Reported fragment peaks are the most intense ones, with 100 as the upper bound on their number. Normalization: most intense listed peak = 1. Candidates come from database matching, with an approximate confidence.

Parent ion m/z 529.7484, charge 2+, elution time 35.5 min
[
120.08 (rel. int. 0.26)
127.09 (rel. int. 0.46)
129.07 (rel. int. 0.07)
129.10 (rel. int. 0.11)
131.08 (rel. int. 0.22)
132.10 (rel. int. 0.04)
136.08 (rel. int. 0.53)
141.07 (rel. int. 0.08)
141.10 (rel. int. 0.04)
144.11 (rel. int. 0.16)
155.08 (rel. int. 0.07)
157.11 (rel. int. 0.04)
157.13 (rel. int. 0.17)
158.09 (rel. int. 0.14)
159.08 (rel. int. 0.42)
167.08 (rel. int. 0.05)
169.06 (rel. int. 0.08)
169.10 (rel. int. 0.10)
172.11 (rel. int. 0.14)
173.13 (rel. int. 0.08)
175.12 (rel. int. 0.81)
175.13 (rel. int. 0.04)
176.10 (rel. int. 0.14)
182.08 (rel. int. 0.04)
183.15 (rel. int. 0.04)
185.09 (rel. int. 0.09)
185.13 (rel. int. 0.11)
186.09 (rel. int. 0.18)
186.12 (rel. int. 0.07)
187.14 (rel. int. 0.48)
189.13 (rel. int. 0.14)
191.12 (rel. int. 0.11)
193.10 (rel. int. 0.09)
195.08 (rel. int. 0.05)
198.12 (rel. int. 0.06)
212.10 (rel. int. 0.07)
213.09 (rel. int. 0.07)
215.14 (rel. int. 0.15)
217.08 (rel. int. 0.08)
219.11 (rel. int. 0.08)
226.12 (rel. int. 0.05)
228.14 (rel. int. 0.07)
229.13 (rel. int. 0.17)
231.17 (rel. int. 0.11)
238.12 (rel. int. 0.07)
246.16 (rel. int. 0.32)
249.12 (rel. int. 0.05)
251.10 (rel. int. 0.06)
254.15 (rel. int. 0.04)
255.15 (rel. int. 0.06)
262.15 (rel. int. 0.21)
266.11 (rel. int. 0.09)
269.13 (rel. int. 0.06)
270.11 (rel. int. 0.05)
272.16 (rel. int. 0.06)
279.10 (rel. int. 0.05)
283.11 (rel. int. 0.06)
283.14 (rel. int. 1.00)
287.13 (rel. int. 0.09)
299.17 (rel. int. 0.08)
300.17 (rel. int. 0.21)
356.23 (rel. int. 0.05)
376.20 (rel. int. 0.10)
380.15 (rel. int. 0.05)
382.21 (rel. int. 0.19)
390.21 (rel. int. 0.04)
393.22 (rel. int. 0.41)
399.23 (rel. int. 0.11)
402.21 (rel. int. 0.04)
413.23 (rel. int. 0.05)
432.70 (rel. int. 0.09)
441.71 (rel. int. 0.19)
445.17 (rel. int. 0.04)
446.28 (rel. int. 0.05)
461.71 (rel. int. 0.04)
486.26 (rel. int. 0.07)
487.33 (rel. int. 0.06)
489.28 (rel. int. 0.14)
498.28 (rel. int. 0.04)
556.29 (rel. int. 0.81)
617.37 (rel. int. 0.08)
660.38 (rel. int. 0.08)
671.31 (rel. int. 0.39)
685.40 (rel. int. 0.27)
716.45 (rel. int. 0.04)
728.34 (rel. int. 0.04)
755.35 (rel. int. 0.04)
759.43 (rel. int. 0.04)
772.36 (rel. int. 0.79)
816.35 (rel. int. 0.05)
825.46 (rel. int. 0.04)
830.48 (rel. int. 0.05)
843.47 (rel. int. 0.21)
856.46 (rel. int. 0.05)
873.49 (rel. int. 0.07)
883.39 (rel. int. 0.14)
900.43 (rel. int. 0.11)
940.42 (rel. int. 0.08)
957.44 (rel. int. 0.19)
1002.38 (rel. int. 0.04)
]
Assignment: TGQTDYFAR
Estimated confidence: 0.99
Monoisotopic mass: 1057.4829 Da | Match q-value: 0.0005 | Protein match: Ribosomal protein L5 (PTSG_07253, F2UEH8) | Organism: Salpingoeca rosetta | Residues the ladder does not order: none
Fragment assignments: 175.12 -> y1, 246.16 -> y2, 393.22 -> y3, 556.29 -> y4, 671.31 -> y5, 772.36 -> y6, 900.43 -> y7, 957.44 -> y8, 159.08 -> b2, 287.13 -> b3, 157.11 -> y1-H2O, 158.09 -> y1-NH3, 229.13 -> y2-NH3, 376.20 -> y3-NH3, 883.39 -> y7-NH3, 441.71 -> y7-H2O²⁺, 940.42 -> y8-NH3, 141.07 -> b2-H2O, 269.13 -> b3-H2O, 270.11 -> b3-NH3, 131.08 -> a2, 186.09 -> internal-GQ, 191.12 -> internal-FA-CO, 217.08 -> internal-TD, 219.11 -> internal-FA, 251.10 -> internal-DY-CO, 279.10 -> internal-DY, 380.15 -> internal-TDY, 120.08 -> immonium F, 136.08 -> immonium Y

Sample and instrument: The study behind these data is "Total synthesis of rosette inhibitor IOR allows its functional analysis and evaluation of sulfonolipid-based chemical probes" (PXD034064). Cleaved with trypsin.